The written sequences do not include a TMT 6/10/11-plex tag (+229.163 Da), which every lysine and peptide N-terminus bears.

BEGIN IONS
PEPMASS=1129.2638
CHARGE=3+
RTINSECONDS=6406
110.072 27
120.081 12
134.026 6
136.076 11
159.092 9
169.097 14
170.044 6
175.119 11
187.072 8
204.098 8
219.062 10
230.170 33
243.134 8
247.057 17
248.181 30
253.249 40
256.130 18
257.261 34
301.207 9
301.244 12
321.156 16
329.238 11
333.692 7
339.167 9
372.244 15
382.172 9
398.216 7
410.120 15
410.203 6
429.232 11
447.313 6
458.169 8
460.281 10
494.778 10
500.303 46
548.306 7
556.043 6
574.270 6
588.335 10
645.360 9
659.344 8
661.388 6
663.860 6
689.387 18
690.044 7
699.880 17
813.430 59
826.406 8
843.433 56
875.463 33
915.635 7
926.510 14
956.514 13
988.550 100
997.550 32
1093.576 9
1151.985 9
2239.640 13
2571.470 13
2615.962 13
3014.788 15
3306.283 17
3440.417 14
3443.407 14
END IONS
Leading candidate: VMQTWLPASTALLEMMIFHLPSPSTAQR 90%
Elemental formula: C150[13C]4H246N37[15N]O41S3; Theoretical neutral mass: 3384.7599 Da; Neutral mass: 3384.770 Da
Fragment assignments: 110.072 imm H, 120.081 imm F, 159.092 imm W, 175.119 y1, 230.170 whole tag, 256.130 internal PAS, 301.244 a1, 329.238 b1, 398.216 internal IFH, 460.281 b2, 588.335 b3, 659.344 y6, 661.388 a4, 689.387 b4, 826.406 y8-NH3, 843.433 y8, 875.463 b5, 956.514 y9, 988.550 b6, 1093.576 y10

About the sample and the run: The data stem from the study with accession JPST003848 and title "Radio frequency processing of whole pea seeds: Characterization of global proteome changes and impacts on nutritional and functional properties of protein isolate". Material from Lathyrus oleraceus subsp. oleraceus was analysed. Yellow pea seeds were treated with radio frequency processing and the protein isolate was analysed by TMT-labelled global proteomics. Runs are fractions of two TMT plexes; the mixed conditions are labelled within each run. enzyme=trypsin. Run on Q Exactive.